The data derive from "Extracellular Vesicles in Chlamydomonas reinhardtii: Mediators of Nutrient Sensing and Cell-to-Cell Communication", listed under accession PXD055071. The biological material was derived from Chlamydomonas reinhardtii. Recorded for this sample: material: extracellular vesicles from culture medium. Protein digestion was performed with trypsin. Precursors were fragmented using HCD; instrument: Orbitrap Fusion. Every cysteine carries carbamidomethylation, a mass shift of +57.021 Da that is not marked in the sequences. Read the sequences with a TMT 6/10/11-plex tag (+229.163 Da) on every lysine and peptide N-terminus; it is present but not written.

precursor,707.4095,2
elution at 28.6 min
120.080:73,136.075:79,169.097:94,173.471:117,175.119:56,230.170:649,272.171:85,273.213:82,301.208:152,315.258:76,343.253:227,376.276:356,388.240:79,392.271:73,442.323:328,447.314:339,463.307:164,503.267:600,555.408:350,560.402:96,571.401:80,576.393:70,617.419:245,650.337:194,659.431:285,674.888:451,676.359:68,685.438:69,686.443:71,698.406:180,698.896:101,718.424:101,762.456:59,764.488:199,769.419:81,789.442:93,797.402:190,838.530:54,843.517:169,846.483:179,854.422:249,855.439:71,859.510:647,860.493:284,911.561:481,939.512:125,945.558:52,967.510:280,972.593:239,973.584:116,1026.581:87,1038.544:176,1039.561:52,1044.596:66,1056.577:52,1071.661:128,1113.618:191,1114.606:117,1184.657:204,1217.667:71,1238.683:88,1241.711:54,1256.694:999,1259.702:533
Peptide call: ASDFFGIAK, 0.99
Theoretical neutral mass: 1412.8069 Da
Intensity explained: 41%
Organism: Chlamydomonas reinhardtii
Observed mass: 1412.804 Da
Fragment assignments: 376.276 [y1] | 447.314 [y2] | 560.402 [y3] | 617.419 [y4] | 764.488 [y5] | 911.561 [y6] | 1026.581 [y7] | 1113.618 [y8] | 301.208 [b1] | 388.240 [b2] | 503.267 [b3] | 650.337 [b4] | 797.402 [b5] | 854.422 [b6] | 967.510 [b7] | 1038.544 [b8] | 273.213 [a1] | 939.512 [a7] | 698.406 [precursor-18^2] | 698.896 [precursor-17^2] | 120.080 [imm. F] | 230.170 [whole tag]